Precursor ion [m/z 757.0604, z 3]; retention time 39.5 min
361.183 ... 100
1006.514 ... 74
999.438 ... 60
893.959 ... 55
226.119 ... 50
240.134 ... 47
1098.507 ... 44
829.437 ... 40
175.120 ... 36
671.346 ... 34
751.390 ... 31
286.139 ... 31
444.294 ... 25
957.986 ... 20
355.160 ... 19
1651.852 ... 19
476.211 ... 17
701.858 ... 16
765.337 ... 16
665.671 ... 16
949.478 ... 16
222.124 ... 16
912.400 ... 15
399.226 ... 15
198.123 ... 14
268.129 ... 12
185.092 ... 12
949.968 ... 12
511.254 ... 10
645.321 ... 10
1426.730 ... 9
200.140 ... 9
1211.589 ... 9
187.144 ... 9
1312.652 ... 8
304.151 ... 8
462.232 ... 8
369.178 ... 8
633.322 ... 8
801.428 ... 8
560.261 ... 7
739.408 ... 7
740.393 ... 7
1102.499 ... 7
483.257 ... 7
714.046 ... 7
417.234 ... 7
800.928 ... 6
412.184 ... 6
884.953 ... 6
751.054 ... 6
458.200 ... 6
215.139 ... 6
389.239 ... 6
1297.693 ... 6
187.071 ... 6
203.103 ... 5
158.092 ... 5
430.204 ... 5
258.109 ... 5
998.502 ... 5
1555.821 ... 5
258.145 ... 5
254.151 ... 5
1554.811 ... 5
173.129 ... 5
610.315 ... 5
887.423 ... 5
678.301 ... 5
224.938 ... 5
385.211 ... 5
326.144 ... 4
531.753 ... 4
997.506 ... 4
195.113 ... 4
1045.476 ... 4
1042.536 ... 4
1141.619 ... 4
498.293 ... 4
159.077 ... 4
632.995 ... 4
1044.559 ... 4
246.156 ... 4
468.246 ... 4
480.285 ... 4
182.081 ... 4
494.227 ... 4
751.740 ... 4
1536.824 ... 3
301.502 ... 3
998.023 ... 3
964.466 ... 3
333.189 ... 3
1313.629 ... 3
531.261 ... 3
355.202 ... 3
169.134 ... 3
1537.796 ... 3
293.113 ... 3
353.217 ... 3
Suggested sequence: EKPQEGVVLAVGPGRFEN(+0.98)GER
Est. probability: 0.99
Mods: deamidation on N18
Molecular formula: C98H157N29O33
Monoisotopic mass: 2268.1499 Da
Precursor error: +4.2 ppm
Explained intensity: 60%
From protein: Co-chaperonin GroES (groES, A0ABY6IA13)
Neutral mass: 2268.159 Da
Order not shown by the fragments: A10-V11, P13-E17, G19-E20
Annotation: 361.183 y3 | 1006.514 y19 2+ | 893.959 y17 2+ | 226.119 PQ internal | 240.134 b2-H2O | 829.437 y16 2+ | 175.120 y1 | 671.346 y19 3+ | 751.390 y14 2+ | 286.139 EGV internal | 957.986 y18 2+ | 355.160 PQE internal | 476.211 y4 | 701.858 y13 2+ | 949.478 y18-NH3 2+ | 198.123 PQ-CO internal | 268.129 EGV-H2O internal | 511.254 PQEGV internal | 645.321 y12 2+ | 801.428 y15 2+ isotope | 560.261 y10 2+ | 1102.499 y10-NH3 | 483.257 b4 | 714.046 y20 3+ | 800.928 y15 2+ | 412.184 PQEG internal | 884.953 y17-H2O 2+ | 751.054 precursor-H2O 3+ | 458.200 y4-H2O | 187.071 EG internal | 158.092 y1-NH3 | 258.109 QE internal | 258.145 b2 | 254.151 VGP internal | 385.211 EGVV internal | 531.753 y9 2+ | 997.506 y19-H2O 2+ | 1045.476 y9-NH3 | 159.077 EG-CO internal | 355.202 b3

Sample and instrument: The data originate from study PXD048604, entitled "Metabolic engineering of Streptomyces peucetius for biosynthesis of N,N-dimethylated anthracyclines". The sample is from Streptomyces peucetius subsp. caesius. Digestion was done with trypsin. MS/MS on Q Exactive HF, fragmentation by HCD.